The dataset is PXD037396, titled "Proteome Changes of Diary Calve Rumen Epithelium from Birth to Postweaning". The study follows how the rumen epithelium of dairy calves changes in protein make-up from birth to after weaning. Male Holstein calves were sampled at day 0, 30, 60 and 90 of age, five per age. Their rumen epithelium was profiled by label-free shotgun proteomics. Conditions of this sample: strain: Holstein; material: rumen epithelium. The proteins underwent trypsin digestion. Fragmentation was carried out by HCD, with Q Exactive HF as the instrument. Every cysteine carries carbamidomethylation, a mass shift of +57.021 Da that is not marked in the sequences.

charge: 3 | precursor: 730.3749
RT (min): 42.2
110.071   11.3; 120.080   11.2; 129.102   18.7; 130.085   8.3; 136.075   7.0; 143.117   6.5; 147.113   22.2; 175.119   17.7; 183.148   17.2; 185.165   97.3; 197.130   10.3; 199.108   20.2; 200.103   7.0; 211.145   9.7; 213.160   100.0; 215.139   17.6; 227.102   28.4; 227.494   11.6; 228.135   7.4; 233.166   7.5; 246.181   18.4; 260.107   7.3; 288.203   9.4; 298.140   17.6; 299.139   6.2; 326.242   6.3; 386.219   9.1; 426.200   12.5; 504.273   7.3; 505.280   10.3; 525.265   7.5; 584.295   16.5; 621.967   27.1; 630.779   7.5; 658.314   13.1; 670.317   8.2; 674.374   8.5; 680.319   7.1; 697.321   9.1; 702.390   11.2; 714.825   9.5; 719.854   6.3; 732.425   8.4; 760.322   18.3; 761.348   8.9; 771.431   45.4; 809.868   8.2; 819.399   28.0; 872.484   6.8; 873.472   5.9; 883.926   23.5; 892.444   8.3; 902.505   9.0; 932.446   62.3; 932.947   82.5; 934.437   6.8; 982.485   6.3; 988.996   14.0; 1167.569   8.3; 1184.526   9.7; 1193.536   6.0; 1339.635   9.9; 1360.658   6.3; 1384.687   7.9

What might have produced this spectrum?
1) LVLPEAQVGDERDYVCVVK, probability 90%

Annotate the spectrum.
mz,ion
129.102,y(1)-H2O+
130.085,y(1)-NH3+
136.075,immonium Y
147.113,y(1)+
183.148,internal LP-CO
185.165,a(2)+
199.108,internal PE-CO
200.103,internal AQ
211.145,internal LP
213.160,b(2)+
227.102,internal PE
228.135,internal QV
246.181,y(2)+
260.107,internal VC
298.140,internal PEA
326.242,b(3)+
426.200,internal PEAQ
505.280,y(4)+
525.265,internal PEAQV
584.295,y(9)++
621.967,y(16)+++
670.317,y(11)++
719.854,y(12)++
819.399,y(14)++
883.926,y(15)++
932.446,y(16)++
932.947,y(16)++ M+1
988.996,y(17)++
1167.569,y(9)+
1339.635,y(11)+